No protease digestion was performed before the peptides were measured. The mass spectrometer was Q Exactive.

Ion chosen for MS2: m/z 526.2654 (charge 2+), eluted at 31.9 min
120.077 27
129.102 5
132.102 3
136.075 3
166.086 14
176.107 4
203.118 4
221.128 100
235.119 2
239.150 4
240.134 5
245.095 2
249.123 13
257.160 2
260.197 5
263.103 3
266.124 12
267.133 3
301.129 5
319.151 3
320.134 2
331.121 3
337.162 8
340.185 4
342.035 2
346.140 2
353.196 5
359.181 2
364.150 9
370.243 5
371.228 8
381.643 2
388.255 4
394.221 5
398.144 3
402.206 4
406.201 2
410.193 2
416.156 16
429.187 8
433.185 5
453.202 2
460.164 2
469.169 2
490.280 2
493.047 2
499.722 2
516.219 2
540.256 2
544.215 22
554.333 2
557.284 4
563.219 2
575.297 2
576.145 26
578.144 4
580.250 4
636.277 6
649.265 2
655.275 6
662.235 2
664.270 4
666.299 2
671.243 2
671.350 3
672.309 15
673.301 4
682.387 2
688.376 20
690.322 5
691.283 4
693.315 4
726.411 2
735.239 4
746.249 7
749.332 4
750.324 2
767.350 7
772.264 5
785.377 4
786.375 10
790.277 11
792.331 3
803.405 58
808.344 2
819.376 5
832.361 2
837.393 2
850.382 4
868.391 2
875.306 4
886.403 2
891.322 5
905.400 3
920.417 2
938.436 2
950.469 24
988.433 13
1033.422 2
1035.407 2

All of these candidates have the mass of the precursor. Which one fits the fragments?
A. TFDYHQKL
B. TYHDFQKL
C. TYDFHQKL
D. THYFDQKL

A fits best.

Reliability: 99%
Labelled peaks: y1 (132.10); imm. Y (136.08); a2 (221.13); b2 (249.12); internal QK (257.16); y2 (260.20); internal FD (263.10); internal HQ (266.12); internal YH (301.13); b3-H2O (346.14); b3 (364.15); y3-H2O (370.24); y3-NH3 (371.23); y3 (388.26); internal HQK (394.22); y6^2+ (402.21); internal DYH (416.16); internal YHQ (429.19); internal DYHQ (544.22); internal YHQK (557.28); a5 (636.28); b5 (664.27); y5-NH3 (671.35); y5 (688.38); y6-NH3 (786.38); b6 (792.33); y6 (803.41); b7 (920.42); y7 (950.47)